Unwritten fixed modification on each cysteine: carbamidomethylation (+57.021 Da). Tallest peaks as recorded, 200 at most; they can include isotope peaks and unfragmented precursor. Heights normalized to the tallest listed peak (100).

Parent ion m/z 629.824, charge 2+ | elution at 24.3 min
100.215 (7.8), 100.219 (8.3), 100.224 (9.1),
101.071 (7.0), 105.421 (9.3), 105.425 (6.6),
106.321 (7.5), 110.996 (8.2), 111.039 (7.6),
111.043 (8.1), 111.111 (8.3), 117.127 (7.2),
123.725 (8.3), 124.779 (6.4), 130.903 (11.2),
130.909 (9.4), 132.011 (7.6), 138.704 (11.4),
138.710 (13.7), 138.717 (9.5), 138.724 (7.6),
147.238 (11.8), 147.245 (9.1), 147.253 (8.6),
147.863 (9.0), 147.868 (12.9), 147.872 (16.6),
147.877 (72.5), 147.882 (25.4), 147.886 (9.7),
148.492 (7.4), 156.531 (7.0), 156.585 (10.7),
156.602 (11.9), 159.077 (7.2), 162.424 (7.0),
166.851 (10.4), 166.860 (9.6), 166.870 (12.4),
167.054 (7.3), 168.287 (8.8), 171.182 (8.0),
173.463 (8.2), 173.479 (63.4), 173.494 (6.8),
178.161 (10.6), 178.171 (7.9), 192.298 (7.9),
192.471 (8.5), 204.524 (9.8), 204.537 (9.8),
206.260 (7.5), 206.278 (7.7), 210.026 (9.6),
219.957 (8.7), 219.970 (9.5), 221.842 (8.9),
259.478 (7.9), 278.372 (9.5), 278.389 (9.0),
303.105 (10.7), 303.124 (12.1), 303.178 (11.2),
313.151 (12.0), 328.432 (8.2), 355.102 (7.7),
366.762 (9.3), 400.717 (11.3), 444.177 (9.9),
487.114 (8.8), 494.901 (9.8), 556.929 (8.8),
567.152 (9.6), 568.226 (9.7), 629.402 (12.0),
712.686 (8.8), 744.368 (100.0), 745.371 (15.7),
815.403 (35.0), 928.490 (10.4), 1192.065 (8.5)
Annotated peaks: 101.071 (imm(Q)), 159.077 (b2), 303.178 (y2), 313.151 (b4-18), 744.368 (y7), 745.371 (y7 13C), 815.403 (y8), 928.490 (y9)
Interpretation: TGATLAPEAGSQR (probable)
PTMs: none
Elemental formula: C51H87N17O20
Share of listed intensity explained: 20%

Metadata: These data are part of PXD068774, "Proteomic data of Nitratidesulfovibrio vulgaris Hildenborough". Material from Nitratidesulfovibrio vulgaris str. Hildenborough was analysed. Recorded for this sample: strain: Hildenborough DSM 644; material: whole cell pellet; treatment: no sulfamethoxazole; dose: 0 µM; medium: hydrogen, acetate, sulfate; time: day 31, late stationary phase; extract: tryptic digest of crude extract. Proteins were digested with trypsin. The fragmentation method was HCD, and the measurements were made on Orbitrap Fusion.